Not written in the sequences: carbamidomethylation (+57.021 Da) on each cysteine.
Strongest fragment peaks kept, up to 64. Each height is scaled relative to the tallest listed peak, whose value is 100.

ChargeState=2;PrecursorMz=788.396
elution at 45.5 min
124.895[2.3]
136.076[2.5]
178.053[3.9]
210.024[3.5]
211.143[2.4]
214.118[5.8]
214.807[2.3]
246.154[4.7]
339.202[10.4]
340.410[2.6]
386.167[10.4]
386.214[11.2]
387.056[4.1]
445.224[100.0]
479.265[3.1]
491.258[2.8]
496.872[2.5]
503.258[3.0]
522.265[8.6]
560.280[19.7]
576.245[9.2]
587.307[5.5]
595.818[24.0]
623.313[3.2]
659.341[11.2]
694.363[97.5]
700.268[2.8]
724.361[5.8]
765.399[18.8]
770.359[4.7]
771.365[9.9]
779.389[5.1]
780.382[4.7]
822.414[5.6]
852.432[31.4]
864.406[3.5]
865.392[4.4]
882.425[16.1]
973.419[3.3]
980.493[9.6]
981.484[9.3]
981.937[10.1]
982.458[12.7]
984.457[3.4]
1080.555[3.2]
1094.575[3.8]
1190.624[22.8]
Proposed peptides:
  VNGDPLQSAPPNPNR	99%
Modified residues: none
Molecular formula: C66H106N22O23
Monoisotopic mass: 1574.7801 Da
Bond coverage: 7 of 14
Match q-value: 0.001
Protein match: Neurofascin (Nfasc, P97685)
Position in protein: 372-386
Observed mass: 1574.777 Da
Stretches of unproven order: V1-N2, G3-D4, P5-L6, P10-N12, P13-R15
Identified fragments: 211.143 internal PL; 214.118 b_2; 339.202 internal PLQ; 386.167 b_4; 386.214 y_3; 587.307 y_11-NH3++; 595.818 y_11++; 694.363 y_6; 724.361 b_7; 765.399 y_7; 779.389 p-H2O++; 852.432 y_8; 882.425 b_9; 980.493 y_9; 1190.624 y_11

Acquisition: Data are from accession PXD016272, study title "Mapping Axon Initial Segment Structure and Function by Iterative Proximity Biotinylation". Taxonomy: Rattus norvegicus. Sample conditions: strain: Sprague-Dawley; material: primary hippocampal neurons; extract: streptavidin pull-down of biotinylated proteins. Digestion protease: trypsin. The fragmentation method was HCD.